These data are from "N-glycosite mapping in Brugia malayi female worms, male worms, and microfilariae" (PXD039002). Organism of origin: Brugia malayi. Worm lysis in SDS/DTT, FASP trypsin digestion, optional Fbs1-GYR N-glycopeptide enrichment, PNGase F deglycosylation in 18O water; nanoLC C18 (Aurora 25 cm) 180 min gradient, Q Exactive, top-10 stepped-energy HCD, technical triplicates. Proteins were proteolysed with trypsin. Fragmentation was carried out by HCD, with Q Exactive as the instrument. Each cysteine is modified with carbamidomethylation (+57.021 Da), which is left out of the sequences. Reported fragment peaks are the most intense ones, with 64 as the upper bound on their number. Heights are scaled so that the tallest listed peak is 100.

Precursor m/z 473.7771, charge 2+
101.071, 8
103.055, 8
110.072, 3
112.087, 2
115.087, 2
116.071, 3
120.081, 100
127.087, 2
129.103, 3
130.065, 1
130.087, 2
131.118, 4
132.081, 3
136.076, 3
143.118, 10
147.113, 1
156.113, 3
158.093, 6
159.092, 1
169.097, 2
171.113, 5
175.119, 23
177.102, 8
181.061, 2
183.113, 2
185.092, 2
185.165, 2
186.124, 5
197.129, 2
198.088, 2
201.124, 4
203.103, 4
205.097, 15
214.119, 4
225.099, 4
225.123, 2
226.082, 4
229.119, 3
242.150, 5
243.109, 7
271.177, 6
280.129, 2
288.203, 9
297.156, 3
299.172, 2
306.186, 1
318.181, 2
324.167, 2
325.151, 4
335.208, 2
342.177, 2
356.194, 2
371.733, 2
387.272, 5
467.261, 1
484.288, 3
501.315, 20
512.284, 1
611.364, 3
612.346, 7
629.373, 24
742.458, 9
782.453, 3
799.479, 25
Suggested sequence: FGLQNVLR
Assignment confidence: near certain, 99%
Modifications: none; Monoisotopic mass: 945.5396 Da; Mass error: +0.0 ppm; Intensity explained: 77%; Precursor neutral mass: 945.540 Da
Interpreted peaks: 101.071 is imm Q, 112.087 is imm R-NH3, 120.081 is imm F, 143.118 is int(GL-CO), 158.093 is y1-NH3, 171.113 is int(GL), 175.119 is y1, 177.102 is a2, 186.124 is int(NV-CO), 205.097 is b2, 214.119 is int(NV), 242.150 is int(LQ), 243.109 is int(QN), 271.177 is y2-NH3, 288.203 is y2, 299.172 is int(GLQ), 318.181 is b3, 342.177 is int(QNV), 356.194 is int(LQN), 371.733 is y6++, 387.272 is y3, 484.288 is y4-NH3, 501.315 is y4, 612.346 is y5-NH3, 629.373 is y5, 742.458 is y6, 782.453 is y7-NH3, 799.479 is y7